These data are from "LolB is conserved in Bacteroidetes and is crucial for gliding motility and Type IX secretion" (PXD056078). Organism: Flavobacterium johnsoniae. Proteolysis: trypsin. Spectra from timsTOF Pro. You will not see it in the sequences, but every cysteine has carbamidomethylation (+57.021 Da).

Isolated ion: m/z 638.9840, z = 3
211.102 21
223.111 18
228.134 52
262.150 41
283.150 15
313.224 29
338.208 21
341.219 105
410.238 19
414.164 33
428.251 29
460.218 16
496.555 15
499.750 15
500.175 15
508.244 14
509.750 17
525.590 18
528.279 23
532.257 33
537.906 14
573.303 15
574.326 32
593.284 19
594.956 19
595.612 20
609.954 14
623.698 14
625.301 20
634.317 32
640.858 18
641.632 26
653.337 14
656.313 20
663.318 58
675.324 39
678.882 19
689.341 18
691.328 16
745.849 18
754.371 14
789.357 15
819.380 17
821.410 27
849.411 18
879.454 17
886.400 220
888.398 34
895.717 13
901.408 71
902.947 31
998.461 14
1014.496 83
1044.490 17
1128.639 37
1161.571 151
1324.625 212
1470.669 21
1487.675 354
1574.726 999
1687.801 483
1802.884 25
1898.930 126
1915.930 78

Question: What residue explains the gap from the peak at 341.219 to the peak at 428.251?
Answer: They sit 87.032 apart, and that matches serine (S) (residue mass 87.032).

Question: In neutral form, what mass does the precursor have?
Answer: Neutral mass: 1913.930 Da; formula: (m/z − 1.00728) × 3.

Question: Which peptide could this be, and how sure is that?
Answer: LNISYYFKPNSGPGDSR
Certainty: 0.99

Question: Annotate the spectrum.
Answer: b2 = 228.134, y2 = 262.150, a3 = 313.224, b3 = 341.219, b4-H2O = 410.238, internal SYY = 414.164, b4 = 428.251, b5-H2O = 573.303, b6 = 754.371, y8 = 789.357, y9 = 886.400, y10 = 1014.496, y11 = 1161.571, y12 = 1324.625, y13-NH3 = 1470.669, y13 = 1487.675, y14 = 1574.726, y15 = 1687.801

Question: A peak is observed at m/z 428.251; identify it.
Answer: The peak at m/z 428.251 comes from b4, that is, the first 4 residues (LNIS), charge 1+.